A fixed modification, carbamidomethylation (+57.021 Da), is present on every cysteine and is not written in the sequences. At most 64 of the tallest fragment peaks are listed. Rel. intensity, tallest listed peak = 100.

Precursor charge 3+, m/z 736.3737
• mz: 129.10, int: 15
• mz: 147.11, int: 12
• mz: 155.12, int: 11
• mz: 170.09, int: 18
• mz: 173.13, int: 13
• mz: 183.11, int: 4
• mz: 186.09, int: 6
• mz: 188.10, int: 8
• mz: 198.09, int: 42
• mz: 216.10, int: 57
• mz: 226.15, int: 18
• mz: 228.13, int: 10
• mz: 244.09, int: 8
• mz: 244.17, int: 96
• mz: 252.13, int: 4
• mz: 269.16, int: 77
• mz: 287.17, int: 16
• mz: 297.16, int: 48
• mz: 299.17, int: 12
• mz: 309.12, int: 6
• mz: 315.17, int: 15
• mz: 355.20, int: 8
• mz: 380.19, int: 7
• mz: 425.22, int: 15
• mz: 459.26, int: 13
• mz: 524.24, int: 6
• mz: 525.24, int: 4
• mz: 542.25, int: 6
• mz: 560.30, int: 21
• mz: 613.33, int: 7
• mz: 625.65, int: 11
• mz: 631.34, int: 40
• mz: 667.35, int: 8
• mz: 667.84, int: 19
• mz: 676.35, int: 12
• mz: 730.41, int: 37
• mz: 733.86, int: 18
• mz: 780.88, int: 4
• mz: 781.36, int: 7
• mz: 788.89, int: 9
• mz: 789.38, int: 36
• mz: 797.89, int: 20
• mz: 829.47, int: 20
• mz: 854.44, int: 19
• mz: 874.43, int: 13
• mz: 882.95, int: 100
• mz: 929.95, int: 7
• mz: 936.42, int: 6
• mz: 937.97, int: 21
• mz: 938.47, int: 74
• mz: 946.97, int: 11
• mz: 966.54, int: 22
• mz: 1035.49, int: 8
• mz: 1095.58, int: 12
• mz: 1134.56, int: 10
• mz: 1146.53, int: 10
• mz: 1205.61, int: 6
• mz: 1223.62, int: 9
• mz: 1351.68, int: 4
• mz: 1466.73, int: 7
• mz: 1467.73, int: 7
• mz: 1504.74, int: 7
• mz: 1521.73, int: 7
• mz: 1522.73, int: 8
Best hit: GGTVQGLQDQQEHVVATSQPK (confidence 99%)
Mods: none; Calculated monoisotopic mass: 2206.0978 Da; Share of listed intensity explained: 78%; Bonds covered: 16 of 20; Measured neutral mass: 2206.099 Da; Order taken from the database: G1-T3, S18-Q19
Fragment ions: y1-H2O at 129.10 | y1 at 147.11 | internal QG at 186.09 | a3 at 188.10 | b3-H2O at 198.09 | b3 at 216.10 | y2-H2O at 226.15 | internal VQ at 228.13 | internal QD at 244.09 | y2 at 244.17 | a4 at 287.17 | b4-H2O at 297.16 | internal QGL at 299.17 | b4 at 315.17 | y3-NH3 at 355.20 | b5-H2O at 425.22 | y4 at 459.26 | y5 at 560.30 | b7 at 613.33 | y6 at 631.34 | y12-H2O++ at 667.35 | y12-NH3++ at 667.84 | y12++ at 676.35 | y7 at 730.41 | y13++ at 733.86 | b15++ at 788.89 | y14-NH3++ at 789.38 | y14++ at 797.89 | y8 at 829.47 | y15++ at 854.44 | y16-NH3++ at 874.43 | y16++ at 882.95 | y17-H2O++ at 937.97 | y17-NH3++ at 938.47 | y17++ at 946.97 | y9 at 966.54 | y10 at 1095.58 | y13 at 1466.73 | y13 iso1 at 1467.73

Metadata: Sample from Homo sapiens. Fragmentation used: HCD.